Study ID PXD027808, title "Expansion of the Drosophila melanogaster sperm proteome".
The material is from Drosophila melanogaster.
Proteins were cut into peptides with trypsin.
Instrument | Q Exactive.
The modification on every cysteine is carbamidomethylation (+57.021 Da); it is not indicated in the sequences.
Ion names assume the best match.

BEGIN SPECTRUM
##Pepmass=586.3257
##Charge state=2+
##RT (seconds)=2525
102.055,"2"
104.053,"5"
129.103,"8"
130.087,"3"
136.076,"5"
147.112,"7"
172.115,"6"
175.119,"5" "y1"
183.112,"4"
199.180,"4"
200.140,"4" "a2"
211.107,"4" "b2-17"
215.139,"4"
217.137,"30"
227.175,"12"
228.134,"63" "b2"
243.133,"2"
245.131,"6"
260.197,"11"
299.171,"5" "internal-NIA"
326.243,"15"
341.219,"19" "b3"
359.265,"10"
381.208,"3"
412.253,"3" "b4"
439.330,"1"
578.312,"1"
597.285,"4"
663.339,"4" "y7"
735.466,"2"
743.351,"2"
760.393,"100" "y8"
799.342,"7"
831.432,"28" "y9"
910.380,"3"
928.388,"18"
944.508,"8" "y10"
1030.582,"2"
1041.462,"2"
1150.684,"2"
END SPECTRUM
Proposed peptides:
1) LNIAPGTTAGTR: very likely, 90%
Modifications: none | Intensity explained: 57% | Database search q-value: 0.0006 | Order not shown by the fragments: L1-N2, G6-T11